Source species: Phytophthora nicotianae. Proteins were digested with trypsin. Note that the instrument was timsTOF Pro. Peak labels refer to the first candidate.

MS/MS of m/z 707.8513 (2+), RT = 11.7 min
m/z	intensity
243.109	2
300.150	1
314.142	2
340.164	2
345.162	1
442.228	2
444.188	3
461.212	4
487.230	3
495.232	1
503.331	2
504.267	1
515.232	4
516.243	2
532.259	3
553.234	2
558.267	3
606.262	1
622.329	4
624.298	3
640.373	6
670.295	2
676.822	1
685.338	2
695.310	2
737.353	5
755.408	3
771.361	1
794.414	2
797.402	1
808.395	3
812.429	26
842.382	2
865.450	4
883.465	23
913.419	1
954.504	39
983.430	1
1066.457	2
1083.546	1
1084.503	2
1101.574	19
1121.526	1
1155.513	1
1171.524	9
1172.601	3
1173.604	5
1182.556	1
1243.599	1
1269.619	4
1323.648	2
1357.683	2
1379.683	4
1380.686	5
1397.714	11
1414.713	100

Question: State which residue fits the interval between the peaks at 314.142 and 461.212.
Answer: The two peaks differ by 147.070; this matches phenylalanine (F), residue mass 147.068.

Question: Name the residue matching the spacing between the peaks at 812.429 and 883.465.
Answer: The observed gap, 71.036, agrees with the residue mass of alanine (A), 71.037.

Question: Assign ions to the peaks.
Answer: 640.37: y6, 755.41: y7, 812.43: y8, 883.47: y9, 442.23: y9++, 954.50: y10, 1101.57: y11, 1172.60: y12, 622.33: y13++, 1357.68: y14, 243.11: b3, 314.14: b4, 461.21: b5, 532.26: b6, 983.43: b11, 1155.51: b13, 794.41: y8-H2O, 865.45: y9-H2O, 1083.55: y11-H2O, 444.19: b5-NH3, 515.23: b6-NH3, 1066.46: b12-H2O, 1414.71: precursor

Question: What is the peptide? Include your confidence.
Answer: GNAAFAAGDHATAIK, probability 90%

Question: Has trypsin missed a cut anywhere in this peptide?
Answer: No.

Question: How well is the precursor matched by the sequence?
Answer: The calculated value is m/z 707.8573, and the resulting error is -8.5 ppm.

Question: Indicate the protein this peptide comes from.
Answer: Chaperone DnaK (L914_12565, W2N1C1), residues 61 to 75 (shared; other genes: 4).